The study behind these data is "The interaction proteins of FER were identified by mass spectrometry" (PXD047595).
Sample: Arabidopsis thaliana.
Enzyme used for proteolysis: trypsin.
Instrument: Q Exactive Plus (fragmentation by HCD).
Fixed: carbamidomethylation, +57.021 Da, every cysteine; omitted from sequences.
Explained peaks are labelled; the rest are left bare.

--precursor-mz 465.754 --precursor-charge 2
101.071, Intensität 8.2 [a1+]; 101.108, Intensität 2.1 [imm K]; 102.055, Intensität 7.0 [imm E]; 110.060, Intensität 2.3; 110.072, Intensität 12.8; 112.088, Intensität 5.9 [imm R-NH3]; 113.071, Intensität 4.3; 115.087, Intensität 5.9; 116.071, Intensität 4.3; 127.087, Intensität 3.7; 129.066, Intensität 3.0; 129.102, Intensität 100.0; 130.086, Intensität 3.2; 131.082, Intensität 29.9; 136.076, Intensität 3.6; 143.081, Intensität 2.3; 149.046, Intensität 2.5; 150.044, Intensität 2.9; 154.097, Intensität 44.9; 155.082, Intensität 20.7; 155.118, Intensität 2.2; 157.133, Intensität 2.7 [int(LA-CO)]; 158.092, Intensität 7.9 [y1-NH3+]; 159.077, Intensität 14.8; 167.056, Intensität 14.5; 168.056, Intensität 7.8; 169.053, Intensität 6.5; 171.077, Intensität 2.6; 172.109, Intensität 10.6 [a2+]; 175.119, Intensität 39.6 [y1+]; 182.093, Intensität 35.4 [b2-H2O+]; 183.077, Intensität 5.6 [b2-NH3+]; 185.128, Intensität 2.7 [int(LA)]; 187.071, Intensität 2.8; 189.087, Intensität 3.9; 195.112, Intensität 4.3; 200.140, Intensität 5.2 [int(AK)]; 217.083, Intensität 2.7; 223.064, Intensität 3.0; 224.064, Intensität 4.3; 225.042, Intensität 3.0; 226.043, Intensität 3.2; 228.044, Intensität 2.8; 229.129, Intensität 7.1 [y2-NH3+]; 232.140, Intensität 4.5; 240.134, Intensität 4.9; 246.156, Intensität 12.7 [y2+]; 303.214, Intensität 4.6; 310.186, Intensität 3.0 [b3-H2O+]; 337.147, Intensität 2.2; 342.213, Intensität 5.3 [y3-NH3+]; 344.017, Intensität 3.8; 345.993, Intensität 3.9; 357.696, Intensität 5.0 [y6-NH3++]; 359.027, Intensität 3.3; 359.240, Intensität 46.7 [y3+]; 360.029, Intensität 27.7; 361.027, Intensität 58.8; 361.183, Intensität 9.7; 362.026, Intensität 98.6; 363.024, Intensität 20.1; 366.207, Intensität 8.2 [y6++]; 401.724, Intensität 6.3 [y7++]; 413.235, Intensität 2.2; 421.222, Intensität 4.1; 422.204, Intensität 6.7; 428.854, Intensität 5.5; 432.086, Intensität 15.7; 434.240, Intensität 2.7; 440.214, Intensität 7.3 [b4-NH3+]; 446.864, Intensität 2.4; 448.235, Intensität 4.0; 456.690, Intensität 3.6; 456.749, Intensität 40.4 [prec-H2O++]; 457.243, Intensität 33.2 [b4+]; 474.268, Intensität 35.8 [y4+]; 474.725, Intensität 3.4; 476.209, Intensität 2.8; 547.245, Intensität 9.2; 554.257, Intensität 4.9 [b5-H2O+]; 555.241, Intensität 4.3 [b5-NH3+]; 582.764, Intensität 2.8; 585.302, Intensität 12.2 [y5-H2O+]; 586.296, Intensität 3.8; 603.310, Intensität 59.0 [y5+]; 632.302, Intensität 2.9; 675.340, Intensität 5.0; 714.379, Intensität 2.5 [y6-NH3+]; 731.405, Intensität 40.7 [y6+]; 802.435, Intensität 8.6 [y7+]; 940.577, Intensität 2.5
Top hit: QAKEDLAR (secure)
Elemental formula: C38H67N13O14 | Matched intensity: 42% | Bonds covered: 7 of 7